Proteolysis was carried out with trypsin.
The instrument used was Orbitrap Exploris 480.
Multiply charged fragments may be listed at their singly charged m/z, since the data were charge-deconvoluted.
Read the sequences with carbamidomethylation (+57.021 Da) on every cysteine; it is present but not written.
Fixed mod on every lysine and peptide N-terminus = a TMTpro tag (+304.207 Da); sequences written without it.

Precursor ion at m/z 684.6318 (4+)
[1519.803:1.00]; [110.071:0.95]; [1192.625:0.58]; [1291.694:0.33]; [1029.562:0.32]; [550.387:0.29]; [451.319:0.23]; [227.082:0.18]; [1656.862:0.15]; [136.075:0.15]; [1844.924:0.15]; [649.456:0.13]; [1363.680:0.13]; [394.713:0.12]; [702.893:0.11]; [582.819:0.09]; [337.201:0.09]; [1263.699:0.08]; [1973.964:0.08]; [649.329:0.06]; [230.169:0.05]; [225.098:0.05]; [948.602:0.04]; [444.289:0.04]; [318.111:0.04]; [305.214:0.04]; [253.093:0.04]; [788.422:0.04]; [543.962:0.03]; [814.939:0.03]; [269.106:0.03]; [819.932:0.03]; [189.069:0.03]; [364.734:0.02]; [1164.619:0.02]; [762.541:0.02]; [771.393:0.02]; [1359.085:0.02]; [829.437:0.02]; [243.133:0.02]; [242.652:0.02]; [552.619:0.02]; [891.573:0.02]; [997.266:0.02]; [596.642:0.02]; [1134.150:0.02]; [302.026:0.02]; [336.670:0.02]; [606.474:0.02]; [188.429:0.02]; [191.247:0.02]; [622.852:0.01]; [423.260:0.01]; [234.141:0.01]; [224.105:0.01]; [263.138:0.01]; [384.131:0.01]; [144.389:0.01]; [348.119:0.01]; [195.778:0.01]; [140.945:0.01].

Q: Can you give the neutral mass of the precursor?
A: Take the m/z, subtract 1.00728, multiply what remains by 4, and you get 2734.498 Da.

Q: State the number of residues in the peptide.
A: A total of 18 residues.

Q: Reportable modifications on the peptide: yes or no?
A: None.

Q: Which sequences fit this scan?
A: RPDDLQYVLDHMGELVVK [99%]

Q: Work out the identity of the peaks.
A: {"1519.803": "b10", "110.071": "imm(H)", "1192.625": "b7", "1291.694": "b8", "1029.562": "b6", "550.387": "y2", "451.319": "y1", "1656.862": "b11", "136.075": "imm(Y)", "1844.924": "b13", "649.456": "y3", "394.713": "b4^2", "702.893": "b9^2", "337.201": "b3^2", "1263.699": "a8", "1973.964": "b14", "225.098": "internal DH-CO", "948.602": "y6", "318.111": "internal MGE", "305.214": "intact tag", "253.093": "internal DH", "788.422": "b4", "269.106": "internal HM", "819.932": "b11-H2O^2", "189.069": "internal MG", "762.541": "y4", "771.393": "b4-NH3", "243.133": "internal EL", "891.573": "y5", "596.642": "b12^3", "263.138": "internal YV", "384.131": "internal DHM"}

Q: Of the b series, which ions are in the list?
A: b3, b4, b6, b7, b8, b9, b10, b11, b12, b13 and b14.

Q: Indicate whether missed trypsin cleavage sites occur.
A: Zero.

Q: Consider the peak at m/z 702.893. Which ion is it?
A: The ion b9^2 accounts for m/z 702.893: the first 9 residues (RPDDLQYVL), charge 2+.

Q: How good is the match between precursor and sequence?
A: The m/z should be 684.6316 in theory, so the error is +0.3 ppm.